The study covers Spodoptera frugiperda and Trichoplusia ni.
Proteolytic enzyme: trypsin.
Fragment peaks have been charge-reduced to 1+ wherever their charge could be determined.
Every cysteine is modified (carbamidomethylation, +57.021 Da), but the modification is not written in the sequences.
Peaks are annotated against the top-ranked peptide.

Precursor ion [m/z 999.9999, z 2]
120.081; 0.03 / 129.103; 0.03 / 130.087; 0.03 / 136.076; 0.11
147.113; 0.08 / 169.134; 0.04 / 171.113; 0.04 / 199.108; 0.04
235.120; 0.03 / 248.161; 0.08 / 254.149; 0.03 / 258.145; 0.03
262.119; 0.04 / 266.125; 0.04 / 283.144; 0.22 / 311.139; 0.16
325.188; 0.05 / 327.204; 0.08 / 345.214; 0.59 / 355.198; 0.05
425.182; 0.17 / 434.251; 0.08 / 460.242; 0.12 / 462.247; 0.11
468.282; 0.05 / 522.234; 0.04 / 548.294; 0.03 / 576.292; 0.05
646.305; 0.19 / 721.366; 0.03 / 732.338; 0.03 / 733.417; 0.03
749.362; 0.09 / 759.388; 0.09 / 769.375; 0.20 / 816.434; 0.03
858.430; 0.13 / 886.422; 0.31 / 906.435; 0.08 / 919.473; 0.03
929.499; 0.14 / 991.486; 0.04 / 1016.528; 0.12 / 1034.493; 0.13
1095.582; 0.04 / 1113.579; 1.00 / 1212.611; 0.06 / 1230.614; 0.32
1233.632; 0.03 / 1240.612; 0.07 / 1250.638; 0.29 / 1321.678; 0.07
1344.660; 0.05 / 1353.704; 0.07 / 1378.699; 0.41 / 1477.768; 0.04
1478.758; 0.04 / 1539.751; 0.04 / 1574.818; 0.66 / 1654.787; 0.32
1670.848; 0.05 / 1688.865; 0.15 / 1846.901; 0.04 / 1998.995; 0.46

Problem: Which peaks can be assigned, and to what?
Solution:
  147.11 y1 +K
  248.16 y2 +T
  345.21 y3 +P
  460.24 y4 +D
  646.31 y6 +GE
  759.39 y7 +I
  929.50 y9 +GL
  1016.53 y10 +S
  1113.58 y11 +P
  1250.64 y12 +H
  1321.68 y13 +A
  1378.70 y14 +G
  1477.77 y15 +V
  1574.82 y16 +P
  1688.87 y17 +N
  311.14 b2 +YF
  425.18 b3 +N
  522.23 b4 +P
  749.36 b7 +VGA
  886.42 b8 +H
  1240.61 b12
  1353.70 b13 +I
  1539.75 b15 +GE
  1654.79 b16 +D
  129.10 y1-H2O
  130.09 y1-NH3
  327.20 y3-H2O
  1670.85 y17-H2O
  732.34 b7-NH3
  283.14 a2
  721.37 a7
  858.43 a8
  1212.61 a12
  991.49 p-NH3++
  1999.00 p
  171.11 int. GL
  199.11 int. PT
  235.12 int. HP
  254.15 int. PVG
  258.15 int. SGL
  262.12 int. FN
  266.13 int. GAH
  325.19 int. PVGA
  355.20 int. PSGL
  462.25 int. PVGAH
  468.28 int. PSGLI
  120.08 F immonium
  136.08 Y immonium

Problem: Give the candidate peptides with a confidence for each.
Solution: YFNPVGAHPSGLIGEDPTK
Confidence in the match: 99%
Could also be: n/a

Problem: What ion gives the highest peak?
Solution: Identity of m/z 1113.579: y11 - the last 11 residues (PSGLIGEDPTK), charge 1+.

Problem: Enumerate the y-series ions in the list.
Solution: y1, y2, y3, y4, y6, y7, y9, y10, y11, y12, y13, y14, y15, y16 and y17.

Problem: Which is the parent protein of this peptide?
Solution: UDP-glucose 4-epimerase (LOC118266424, A0A9R0D045, Spodoptera frugiperda), residues 186 to 204 (other genes whose proteins hold it: 2).

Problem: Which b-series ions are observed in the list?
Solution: b2, b3, b4, b7, b8, b12, b13, b15 and b16.